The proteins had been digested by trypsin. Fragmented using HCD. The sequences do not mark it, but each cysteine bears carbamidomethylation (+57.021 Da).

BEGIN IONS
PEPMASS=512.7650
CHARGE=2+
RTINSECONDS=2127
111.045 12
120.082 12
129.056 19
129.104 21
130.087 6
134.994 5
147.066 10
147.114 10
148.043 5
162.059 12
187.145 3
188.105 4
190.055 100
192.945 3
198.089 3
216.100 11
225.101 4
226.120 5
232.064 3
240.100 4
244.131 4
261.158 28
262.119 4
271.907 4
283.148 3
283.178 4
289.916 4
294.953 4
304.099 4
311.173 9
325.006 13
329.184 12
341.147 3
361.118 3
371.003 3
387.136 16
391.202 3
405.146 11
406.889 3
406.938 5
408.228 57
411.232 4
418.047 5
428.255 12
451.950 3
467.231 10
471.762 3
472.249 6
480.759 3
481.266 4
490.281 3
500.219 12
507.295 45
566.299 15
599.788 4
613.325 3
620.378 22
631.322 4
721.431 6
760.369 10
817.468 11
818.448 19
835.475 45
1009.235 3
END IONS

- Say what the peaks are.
  190.055 (b1); 408.228 (y3); 507.295 (y4); 835.475 (y7); 261.158 (y2); 620.378 (y5); 129.104 (y1-H2O); 818.448 (y7-NH3); 387.136 (b3-H2O); 428.255 (NTIV internal); 162.059 (a1); 329.184 (NTI internal); 120.082 (imm. F); 500.219 (b4-H2O); 405.146 (b3); 817.468 (y7-H2O); 216.100 (NT internal); 147.114 (y1); 311.173 (NTI-H2O internal); 721.431 (y6); 130.087 (y1-NH3); 262.119 (FN internal); 240.100 (b2-CH4SO); 244.131 (y2-NH3); 304.099 (b2); 188.105 (NT-CO internal); 341.147 (b3-CH4SO); 198.089 (NT-H2O internal); 391.202 (y3-NH3)

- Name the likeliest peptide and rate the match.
  (+42.01)-M(+15.99)NTIVFNK
Estimated confidence: 0.99

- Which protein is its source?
  Homeobox protein Mohawk (MKX, Q8IYA7), residues 1 to 8.